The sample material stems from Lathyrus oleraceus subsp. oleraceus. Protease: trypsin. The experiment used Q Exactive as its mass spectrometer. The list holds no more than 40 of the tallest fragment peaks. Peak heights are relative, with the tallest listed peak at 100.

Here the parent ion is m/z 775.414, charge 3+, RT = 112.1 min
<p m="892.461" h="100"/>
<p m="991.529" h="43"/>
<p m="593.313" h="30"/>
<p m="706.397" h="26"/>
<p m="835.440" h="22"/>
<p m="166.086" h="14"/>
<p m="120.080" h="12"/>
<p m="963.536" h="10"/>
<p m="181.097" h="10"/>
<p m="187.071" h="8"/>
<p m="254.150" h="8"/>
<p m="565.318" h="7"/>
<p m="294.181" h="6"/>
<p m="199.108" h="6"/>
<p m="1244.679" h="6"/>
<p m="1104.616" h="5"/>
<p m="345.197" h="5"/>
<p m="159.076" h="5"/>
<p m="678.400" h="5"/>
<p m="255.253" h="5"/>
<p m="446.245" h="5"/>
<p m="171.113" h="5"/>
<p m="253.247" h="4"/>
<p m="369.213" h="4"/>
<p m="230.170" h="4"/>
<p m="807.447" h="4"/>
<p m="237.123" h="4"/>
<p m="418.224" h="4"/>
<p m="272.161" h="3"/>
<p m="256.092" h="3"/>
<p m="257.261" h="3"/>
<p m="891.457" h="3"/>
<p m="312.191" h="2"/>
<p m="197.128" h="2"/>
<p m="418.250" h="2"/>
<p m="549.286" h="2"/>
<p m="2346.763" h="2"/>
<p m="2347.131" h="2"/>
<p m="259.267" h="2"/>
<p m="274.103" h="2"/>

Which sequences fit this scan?
(+229.16)-DTFLEGVLASLPTLGAGESAF (prob. 0.99)

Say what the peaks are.
- 120.080: imm F
- 159.076: int(AS)
- 166.086: y1
- 171.113: int(LG)
- 181.097: int(PT-18)
- 187.071: int(EG)
- 199.108: int(PT)
- 230.170: tag ion
- 237.123: y2
- 254.150: int(LAS-18)
- 256.092: int(GES-18)
- 272.161: int(LAS)
- 274.103: int(GES)
- 294.181: int(LPT-18)
- 312.191: int(LPT)
- 345.197: b1
- 369.213: int(ASLP)
- 418.250: a2
- 446.245: b2
- 565.318: a3
- 593.313: b3
- 678.400: a4
- 706.397: b4
- 807.447: a5
- 835.440: b5
- 892.461: b6
- 963.536: a7
- 991.529: b7
- 1104.616: b8
- 1244.679: b10-18

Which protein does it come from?
Seed linoleate 9S-lipoxygenase-2 (LOX1.2, P14856, Pisum sativum), residues 87 to 107; the same sequence is also encoded elsewhere (other genes: 1).

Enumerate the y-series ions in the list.
y1 and y2.

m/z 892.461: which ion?
The ion observed at m/z 892.461 is b6. It represents the first 6 residues (DTFLEG), charge 1+.